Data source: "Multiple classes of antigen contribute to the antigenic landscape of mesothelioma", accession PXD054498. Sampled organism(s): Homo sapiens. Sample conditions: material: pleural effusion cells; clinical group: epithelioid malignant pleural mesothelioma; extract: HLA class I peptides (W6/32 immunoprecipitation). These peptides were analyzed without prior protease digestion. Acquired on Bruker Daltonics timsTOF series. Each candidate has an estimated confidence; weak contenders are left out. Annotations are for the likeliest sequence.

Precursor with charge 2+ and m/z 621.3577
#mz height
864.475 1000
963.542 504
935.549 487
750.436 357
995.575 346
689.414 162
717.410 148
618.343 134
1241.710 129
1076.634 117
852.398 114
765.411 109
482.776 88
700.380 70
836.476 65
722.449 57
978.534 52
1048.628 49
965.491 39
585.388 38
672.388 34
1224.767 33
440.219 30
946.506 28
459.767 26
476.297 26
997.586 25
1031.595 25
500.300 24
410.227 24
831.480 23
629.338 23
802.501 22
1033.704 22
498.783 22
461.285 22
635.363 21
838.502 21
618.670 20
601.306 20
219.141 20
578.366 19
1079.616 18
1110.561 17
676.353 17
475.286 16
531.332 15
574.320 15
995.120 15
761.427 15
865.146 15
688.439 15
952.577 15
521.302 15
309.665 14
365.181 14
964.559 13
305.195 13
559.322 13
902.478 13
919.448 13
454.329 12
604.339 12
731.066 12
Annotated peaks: 629.338: y5, 995.575: y8, 500.300: b4, 750.436: b6, 864.475: b7, 963.542: b8, 1076.634: b9, 978.534: y8-NH3, 946.506: b8-NH3, 722.449: a6, 836.476: a7, 935.549: a8, 1048.628: a9, 1241.710: precursor, 618.343: internal-PRLHN, 717.410: internal-PRLHNV, 964.559: b8 isotope
Peptide: VFPRLHNVLF, probability 99%
Molecular formula: C61H92N16O12; Error: -5.8 ppm; Share of listed intensity explained: 72%; Cleavages seen: 7 of 9; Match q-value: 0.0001; Protein: Unhealthy ribosome biogenesis protein 2 homolog (URB2, Q14146); Protein positions: 1366-1375; Species: Homo sapiens; Neutral mass: 1240.701 Da